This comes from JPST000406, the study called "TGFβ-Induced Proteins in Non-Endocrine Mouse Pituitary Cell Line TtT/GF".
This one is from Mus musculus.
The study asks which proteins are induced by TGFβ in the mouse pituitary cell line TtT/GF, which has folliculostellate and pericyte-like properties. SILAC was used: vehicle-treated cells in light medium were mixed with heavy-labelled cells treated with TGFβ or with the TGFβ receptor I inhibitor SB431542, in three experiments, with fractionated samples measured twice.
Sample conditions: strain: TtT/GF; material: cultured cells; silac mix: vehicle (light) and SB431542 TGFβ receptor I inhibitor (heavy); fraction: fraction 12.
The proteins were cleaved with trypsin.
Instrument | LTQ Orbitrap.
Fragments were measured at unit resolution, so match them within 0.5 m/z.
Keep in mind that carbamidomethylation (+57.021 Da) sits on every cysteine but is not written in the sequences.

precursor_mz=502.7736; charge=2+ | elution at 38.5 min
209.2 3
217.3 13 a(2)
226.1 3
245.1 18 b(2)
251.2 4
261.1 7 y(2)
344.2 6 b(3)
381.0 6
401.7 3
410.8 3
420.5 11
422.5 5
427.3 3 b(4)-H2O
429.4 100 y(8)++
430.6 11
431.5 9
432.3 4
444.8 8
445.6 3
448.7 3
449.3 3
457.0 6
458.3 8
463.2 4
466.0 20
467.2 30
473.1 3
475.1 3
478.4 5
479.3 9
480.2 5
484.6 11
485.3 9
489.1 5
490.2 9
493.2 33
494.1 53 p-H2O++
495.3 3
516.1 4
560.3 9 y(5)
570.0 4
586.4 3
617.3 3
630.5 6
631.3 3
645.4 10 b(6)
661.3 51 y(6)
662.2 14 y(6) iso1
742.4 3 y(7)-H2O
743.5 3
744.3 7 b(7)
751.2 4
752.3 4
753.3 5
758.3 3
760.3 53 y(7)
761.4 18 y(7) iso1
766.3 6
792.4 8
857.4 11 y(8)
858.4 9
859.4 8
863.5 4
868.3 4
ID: FPVTEAVNK (0.90)
Mods: none; Molecular formula: C46H73N11O14; Calculated monoisotopic mass: 1003.5338 Da; Mass error: -1.2 ppm; Backbone bonds with an ion: 6 of 8; Stretches of unproven order: E5-A6, N8-K9